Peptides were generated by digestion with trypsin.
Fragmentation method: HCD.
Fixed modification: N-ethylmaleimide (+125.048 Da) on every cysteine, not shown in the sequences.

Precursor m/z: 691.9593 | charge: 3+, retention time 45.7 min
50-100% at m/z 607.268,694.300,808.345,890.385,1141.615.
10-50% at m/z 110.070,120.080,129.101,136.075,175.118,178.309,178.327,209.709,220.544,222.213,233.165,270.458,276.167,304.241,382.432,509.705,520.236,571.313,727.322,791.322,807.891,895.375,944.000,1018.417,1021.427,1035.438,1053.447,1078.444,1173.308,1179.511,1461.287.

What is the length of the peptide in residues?
Residues: 17.

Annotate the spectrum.
immonium H = 110.070 | immonium F = 120.080 | immonium Y = 136.075 | y1 = 175.118 | a2 = 233.165 | y2 = 276.167 | y4 = 520.236 | y5 = 607.268 | y6 = 694.300 | b5 = 727.322 | y7-NH3 = 791.322 | y7 = 808.345 | b6 = 890.385 | y8 = 895.375 | b7 = 1021.427 | y10-H2O = 1035.438 | y10 = 1053.447 | b8 = 1078.444

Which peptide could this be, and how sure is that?
IFHTCYMGTSNSSDETR - firm, 99%

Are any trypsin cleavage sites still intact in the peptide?
No missed sites.

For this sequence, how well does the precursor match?
The calculated m/z is 691.9595, so the error is -0.3 ppm.

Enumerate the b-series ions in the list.
b5, b6, b7 and b8.

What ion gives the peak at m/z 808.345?
The identity of the m/z 808.345 peak is y7: the last 7 residues (NSSDETR), charge 1+.